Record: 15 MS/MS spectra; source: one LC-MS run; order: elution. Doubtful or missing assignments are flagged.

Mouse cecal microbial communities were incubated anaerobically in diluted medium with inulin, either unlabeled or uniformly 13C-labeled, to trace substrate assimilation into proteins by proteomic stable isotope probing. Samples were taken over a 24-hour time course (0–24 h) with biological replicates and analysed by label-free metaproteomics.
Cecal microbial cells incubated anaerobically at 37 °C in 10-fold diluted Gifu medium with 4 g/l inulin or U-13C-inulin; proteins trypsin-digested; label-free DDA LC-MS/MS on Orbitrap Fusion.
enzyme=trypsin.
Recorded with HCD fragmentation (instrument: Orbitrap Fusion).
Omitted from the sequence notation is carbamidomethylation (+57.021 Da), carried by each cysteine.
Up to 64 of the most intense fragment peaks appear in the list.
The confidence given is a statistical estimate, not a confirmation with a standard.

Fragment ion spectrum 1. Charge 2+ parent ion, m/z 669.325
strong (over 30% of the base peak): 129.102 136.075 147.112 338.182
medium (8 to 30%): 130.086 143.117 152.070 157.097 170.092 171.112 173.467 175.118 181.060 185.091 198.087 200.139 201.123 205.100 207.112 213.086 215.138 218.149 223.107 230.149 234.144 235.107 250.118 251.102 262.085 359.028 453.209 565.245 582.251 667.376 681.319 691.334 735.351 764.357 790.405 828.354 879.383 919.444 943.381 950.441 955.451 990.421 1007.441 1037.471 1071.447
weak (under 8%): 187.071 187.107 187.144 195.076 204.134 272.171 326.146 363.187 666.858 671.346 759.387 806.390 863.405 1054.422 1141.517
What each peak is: 147.112 is y1 +K | 363.187 is y3 +SE | 565.245 is y5 +SD | 735.351 is y7 +GL | 806.390 is y8 +A | 863.405 is y9 +G | 950.441 is y10 +S | 1037.471 is y11 +S | 171.112 is b2 +GL | 129.102 is y1-H2O | 130.086 is y1-NH3 | 955.451 is b11-H2O | 143.117 is a2
Interpretation: GLQSSGAGLSDSEK picked at isotope +2
Confidence in the match: 0.99
Alternatives: nothing close
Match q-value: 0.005
Order taken from the database: G1-L2, G8-L9, S10-D11, S12-E13

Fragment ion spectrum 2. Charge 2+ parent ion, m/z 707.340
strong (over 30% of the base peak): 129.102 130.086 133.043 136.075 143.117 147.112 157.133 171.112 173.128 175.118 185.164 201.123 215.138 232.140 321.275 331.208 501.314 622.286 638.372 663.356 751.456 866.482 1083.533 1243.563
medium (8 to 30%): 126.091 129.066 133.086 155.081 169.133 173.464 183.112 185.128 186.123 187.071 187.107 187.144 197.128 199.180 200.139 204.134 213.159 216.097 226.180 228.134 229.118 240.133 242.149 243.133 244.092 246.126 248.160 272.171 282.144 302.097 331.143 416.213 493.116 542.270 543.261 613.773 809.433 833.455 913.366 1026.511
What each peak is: -
Interpretation: no confident match

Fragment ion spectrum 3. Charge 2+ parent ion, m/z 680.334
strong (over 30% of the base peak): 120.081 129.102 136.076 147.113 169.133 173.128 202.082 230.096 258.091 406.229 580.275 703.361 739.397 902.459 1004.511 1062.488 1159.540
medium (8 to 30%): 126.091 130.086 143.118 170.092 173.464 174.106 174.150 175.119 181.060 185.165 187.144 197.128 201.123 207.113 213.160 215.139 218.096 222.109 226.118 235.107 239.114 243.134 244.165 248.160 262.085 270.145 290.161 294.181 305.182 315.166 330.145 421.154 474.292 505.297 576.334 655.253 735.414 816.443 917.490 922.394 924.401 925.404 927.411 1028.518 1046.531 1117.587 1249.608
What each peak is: 147.113 is y1 +K | 248.160 is y2 +T | 305.182 is y3 +G | 406.229 is y4 +T | 505.297 is y5 +V | 576.334 is y6 +A | 739.397 is y7 +Y | 902.459 is y8 +Y | 1062.488 is y9 +C | 1159.540 is y10 +P | 580.275 is y10²⁺ | 201.123 is b2 +SL | 129.102 is y1-H2O | 130.086 is y1-NH3 | 173.128 is a2 | 207.113 is int. YA-CO | 230.096 is int. PC-CO | 235.107 is int. YA | 258.091 is int. PC | 421.154 is int. PCY | 655.253 is int. PCYYA | 136.076 is imm. Y
Interpretation: SLPCYYAVTGTK
Confidence in the match: 0.99
Alternatives: nothing close
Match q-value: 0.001
Specificity: one end was not made by the enzyme
Order taken from the database: S1-L2

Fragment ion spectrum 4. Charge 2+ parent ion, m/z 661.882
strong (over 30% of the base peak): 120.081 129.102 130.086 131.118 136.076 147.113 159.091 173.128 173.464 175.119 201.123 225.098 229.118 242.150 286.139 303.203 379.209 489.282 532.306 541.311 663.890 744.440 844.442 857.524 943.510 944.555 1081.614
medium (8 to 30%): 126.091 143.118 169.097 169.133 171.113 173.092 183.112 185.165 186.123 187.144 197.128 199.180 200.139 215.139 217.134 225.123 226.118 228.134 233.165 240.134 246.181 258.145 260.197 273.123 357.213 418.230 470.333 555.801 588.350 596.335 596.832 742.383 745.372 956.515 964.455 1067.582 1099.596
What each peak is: 147.113 is y1 +K | 246.181 is y2 +V | 303.203 is y3 +G | 489.282 is y4 +W | 588.350 is y5 +V | 744.440 is y7 +GV | 857.524 is y8 +L | 944.555 is y9 +S | 1081.614 is y10 +H | 541.311 is y10²⁺ | 242.150 is b2 +IQ | 379.209 is b3 +H | 129.102 is y1-H2O | 130.086 is y1-NH3 | 532.306 is y10-H2O²⁺ | 596.335 is y11-H2O²⁺ | 596.832 is y11-NH3²⁺ | 225.123 is b2-NH3 | 240.134 is int. SLG-H2O | 258.145 is int. SLG | 357.213 is int. SLGV | 159.091 is imm. W
Interpretation: IQHSLGVVWGVK
Confidence in the match: 0.99
Alternatives: nothing close
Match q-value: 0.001
Order taken from the database: I1-Q2, G6-V7

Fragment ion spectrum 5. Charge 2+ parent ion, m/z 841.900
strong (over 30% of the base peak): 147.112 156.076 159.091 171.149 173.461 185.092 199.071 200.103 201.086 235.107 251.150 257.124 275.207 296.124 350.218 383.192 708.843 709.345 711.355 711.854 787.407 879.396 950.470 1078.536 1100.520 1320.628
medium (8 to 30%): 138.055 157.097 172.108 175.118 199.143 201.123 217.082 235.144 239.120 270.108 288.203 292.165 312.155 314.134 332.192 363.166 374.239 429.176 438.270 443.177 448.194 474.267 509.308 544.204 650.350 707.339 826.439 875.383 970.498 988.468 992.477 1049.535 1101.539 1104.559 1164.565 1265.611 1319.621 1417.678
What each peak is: 147.112 is y1 +K | 332.192 is y3 +NA | 875.383 is y8 | 988.468 is y9 +I | 200.103 is b2 +QA | 363.166 is b3 +Y | 201.123 is y2-NH3 | 172.108 is a2
Interpretation: QAYTDLINNEADNAK picked at isotope +3
Confidence in the match: 0.75
Alternatives: nothing close

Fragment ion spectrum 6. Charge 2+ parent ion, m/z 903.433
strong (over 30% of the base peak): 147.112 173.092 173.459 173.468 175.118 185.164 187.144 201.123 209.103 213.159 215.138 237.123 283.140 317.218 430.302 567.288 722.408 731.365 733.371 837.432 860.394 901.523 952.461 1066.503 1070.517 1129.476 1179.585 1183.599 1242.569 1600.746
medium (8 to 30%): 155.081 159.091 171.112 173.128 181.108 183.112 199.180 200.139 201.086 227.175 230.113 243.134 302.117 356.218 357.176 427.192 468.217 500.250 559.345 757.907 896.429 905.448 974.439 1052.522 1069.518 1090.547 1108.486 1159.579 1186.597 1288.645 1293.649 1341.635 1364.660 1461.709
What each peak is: 147.112 is y1 +K | 317.218 is y3 +GI | 430.302 is y4 +L | 559.345 is y5 +E | 722.408 is y6 +Y | 837.432 is y7 +D | 952.461 is y8 +N(deam) | 1066.503 is y9 +N | 1179.585 is y10 +I | 1364.660 is y12 +GQ | 1461.709 is y13 +P | 731.365 is y13²⁺ | 201.086 is b2 +AE | 468.217 is y8-NH3²⁺ | 173.092 is a2 | 283.140 is int. PGQ
Interpretation: AESGPGQINN(deam)DYELGIK
Confidence in the match: 0.98
Alternatives: nothing close
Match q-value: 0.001
Order taken from the database: A1-E2, S3-G4, G6-Q7, G15-I16

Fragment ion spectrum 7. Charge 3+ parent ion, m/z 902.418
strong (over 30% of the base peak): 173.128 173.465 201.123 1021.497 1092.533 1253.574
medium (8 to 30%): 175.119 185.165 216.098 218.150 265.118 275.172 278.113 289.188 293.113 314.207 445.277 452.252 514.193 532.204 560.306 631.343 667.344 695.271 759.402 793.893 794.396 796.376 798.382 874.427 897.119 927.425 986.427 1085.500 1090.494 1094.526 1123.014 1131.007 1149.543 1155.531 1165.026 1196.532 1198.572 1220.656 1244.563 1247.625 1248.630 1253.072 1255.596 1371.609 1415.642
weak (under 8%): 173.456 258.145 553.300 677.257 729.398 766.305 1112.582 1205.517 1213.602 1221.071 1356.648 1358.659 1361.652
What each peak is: -
Interpretation: unassigned

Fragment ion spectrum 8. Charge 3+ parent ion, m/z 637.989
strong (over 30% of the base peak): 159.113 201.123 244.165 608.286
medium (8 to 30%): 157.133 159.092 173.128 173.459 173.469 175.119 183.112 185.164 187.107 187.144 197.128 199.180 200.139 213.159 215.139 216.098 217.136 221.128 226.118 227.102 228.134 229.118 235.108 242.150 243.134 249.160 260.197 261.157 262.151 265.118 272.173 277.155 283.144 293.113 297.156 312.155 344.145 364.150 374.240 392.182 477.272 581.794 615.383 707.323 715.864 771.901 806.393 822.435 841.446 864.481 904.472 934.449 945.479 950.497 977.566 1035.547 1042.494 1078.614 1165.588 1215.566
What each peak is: 261.157 is y2 +NK | 374.240 is y3 +I | 244.165 is y4²⁺ +I | 615.383 is y5 +Q | 293.113 is b2 +YE | 364.150 is b3 +A | 265.118 is a2
Interpretation: YEALFENSGDGIQIINK picked at isotope +1
Confidence in the match: 0.80
Alternatives: nothing close

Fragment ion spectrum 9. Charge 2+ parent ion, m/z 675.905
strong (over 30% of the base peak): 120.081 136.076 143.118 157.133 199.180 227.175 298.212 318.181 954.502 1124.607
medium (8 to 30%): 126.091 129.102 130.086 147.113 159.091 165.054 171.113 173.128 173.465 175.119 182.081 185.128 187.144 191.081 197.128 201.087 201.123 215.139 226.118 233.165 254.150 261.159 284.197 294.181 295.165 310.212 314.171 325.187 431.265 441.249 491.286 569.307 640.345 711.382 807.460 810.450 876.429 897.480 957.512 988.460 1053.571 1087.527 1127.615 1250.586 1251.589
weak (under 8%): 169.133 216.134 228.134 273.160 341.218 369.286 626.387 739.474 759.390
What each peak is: 182.081 is y1 +Y | 295.165 is y2 +I | 491.286 is y4 +PV | 807.460 is y7 +TSK | 171.113 is b2 +GL | 318.181 is b3 +F | 431.265 is b4 +L | 143.118 is a2 | 310.212 is int. PVI | 120.081 is imm. F | 136.076 is imm. Y
Interpretation: GLFLLTSKPVIY
Confidence in the match: 0.85
Alternatives: nothing close
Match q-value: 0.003
Specificity: one end was not made by the enzyme
Order taken from the database: G1-L2, T6-K8, P9-V10

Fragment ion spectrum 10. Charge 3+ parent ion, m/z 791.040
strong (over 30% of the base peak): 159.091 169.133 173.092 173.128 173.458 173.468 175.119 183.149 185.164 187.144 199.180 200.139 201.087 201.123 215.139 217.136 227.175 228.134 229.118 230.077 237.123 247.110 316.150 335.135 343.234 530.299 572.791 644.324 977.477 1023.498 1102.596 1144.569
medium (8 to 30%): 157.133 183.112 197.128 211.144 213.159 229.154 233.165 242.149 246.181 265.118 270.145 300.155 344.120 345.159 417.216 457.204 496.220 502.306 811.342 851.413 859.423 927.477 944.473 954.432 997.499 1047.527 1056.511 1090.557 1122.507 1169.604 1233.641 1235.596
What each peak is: 175.119 is y1 +R | 977.477 is y9 | 1090.557 is y10 +L | 1144.569 is y11-NH3 | 572.791 is y11-NH3²⁺ | 217.136 is a2
Interpretation: LMGADDSDIQYALSTFTGATHR picked at isotope +1
Confidence in the match: 0.60
Alternatives: nothing close

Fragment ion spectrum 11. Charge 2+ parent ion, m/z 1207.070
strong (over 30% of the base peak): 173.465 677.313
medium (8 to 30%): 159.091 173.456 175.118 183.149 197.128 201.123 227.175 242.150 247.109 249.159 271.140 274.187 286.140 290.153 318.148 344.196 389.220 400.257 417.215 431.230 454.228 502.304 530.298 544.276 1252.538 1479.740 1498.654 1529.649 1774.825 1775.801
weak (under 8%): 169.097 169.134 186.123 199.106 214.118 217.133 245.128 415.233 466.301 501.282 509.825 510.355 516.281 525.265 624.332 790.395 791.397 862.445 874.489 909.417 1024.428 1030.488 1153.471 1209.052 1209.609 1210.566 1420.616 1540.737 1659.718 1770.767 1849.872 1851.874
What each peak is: 175.118 is y1 +R | 274.187 is y2 +V | 909.417 is y8 | 1024.428 is y9 +D | 1153.471 is y10 +E | 1252.538 is y11 +V | 1529.649 is y13 +NY | 1770.767 is y15 +IQ | 286.140 is b3 +IGD | 525.265 is b6-H2O | 624.332 is b7-H2O
Interpretation: IGDIGSVIQNYVEDENGYGDVR picked at isotope +1
Confidence in the match: 0.90
Alternatives: nothing close
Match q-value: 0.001
Order taken from the database: I1-D3, I4-V7, I8-Q9, N10-Y11, E15-D20

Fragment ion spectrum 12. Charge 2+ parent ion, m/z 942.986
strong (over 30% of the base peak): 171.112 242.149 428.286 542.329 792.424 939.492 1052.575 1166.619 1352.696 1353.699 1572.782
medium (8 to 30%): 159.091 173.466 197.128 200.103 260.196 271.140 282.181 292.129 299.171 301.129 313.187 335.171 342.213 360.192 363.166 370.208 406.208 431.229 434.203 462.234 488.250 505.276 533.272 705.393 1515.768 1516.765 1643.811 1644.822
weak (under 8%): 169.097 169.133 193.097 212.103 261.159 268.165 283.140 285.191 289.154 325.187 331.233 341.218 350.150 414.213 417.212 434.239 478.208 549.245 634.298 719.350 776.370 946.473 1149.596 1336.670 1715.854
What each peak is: -
Interpretation: no confident match

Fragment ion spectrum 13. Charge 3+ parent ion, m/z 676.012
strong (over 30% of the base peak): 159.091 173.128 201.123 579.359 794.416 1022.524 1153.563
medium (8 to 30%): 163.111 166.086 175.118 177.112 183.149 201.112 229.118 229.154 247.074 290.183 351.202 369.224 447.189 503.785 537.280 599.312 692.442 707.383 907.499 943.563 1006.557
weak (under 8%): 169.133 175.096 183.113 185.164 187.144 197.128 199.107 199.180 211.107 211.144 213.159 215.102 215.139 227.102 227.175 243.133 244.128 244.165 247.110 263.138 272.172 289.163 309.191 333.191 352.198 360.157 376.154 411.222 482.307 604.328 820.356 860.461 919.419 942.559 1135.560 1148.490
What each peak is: 175.118 is y1 +R | 272.172 is y2 +P | 369.224 is y3 +P | 482.307 is y4 +L | 579.359 is y5 +P | 290.183 is y5²⁺ | 692.442 is y6 +I | 360.157 is b3 +VME | 820.356 is b7 | 919.419 is b8 +V | 1148.490 is b10 +DN | 352.198 is y3-NH3 | 447.189 is int. M(ox)D(me)AV | 159.091 is imm. W
Interpretation: VMELM(ox)D(me)AVDNWIPLPPR
Confidence in the match: 0.65
Alternatives: VM(ox)E(me)LMDAVDNWIPLPPR - 0.20
Too few site-determining ions to place the modification firmly.

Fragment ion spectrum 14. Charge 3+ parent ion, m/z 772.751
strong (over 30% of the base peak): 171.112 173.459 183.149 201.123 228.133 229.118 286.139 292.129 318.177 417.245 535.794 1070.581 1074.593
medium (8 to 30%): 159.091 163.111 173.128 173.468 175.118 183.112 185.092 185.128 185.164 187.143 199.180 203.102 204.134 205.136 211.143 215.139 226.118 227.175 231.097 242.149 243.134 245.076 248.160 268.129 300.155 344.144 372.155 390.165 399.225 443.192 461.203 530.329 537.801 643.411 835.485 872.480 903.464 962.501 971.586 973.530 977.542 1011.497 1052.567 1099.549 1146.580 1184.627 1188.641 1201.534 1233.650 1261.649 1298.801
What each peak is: 204.134 is y2 +GK | 318.177 is y3 +N | 417.245 is y4 +V | 530.329 is y5 +I | 643.411 is y6 +I | 872.480 is y9 +GGD | 973.530 is y10 +T | 1070.581 is y11 +P | 535.794 is y11²⁺ | 1184.627 is y12 +N | 203.102 is b2 +TT | 1052.567 is y11-H2O | 185.092 is b2-H2O | 286.139 is b3-H2O | 399.225 is b4-H2O | 242.149 is int. IAG | 461.203 is int. TLN(deam)M
Interpretation: TTTLN(deam)MIAGLLNPTGGDIIVNGK picked at isotope +2
Confidence in the match: 0.60
Alternatives: TTTLNMIAGLLN(deam)PTGGDIIVNGK picked at isotope +2 - 0.25

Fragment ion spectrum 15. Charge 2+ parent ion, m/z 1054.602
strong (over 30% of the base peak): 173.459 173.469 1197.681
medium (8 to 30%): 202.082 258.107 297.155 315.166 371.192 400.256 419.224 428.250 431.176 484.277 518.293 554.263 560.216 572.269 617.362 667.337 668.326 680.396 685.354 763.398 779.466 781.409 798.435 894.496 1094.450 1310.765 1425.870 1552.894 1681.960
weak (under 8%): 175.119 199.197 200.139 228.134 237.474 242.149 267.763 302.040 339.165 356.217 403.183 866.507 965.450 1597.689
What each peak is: -
Interpretation: no reliable match